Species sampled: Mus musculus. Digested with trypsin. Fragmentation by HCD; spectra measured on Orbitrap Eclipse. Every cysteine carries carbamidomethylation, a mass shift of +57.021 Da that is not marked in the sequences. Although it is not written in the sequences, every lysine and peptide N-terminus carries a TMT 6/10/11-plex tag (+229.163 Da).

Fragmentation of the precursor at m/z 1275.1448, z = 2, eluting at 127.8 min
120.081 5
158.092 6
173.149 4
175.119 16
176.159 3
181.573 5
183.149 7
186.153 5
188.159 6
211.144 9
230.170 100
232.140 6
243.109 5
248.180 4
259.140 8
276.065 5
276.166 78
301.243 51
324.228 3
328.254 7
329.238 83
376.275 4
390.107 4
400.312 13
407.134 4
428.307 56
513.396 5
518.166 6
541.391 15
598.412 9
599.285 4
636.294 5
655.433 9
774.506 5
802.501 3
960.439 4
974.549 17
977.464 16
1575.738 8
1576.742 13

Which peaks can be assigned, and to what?
175.119 -> y1 +R; 276.166 -> y2 +T; 636.294 -> y6; 977.464 -> y9 +NQV; 1575.738 -> y14; 329.238 -> b1 +V; 428.307 -> b2 +V; 541.391 -> b3 +I; 598.412 -> b4 +G; 655.433 -> b5 +G; 802.501 -> b6 +F; 974.549 -> b8 +GD; 158.092 -> y1-17; 259.140 -> y2-17; 960.439 -> y9-17; 301.243 -> a1; 400.312 -> a2; 513.396 -> a3; 774.506 -> a6; 183.149 -> internal PL-28; 211.144 -> internal PL; 243.109 -> internal NQ; 276.065 -> internal CD; 324.228 -> internal PLI; 390.107 -> internal CDN; 518.166 -> internal CDNQ; 599.285 -> internal PLICD; 120.081 -> imm. F; 230.170 -> intact tag; 1576.742 -> y14 M+1

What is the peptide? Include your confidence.
  VVIGGFGDPLICDNQVSTGDTR	0.99

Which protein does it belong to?
Agrin (Agrn, M0QWP1), residues 94 to 115.

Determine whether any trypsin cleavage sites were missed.
Zero.

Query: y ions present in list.
y1, y2, y6, y9 and y14.

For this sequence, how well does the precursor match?
Using the theoretical m/z of 1275.1470, one obtains an error of -1.7 ppm.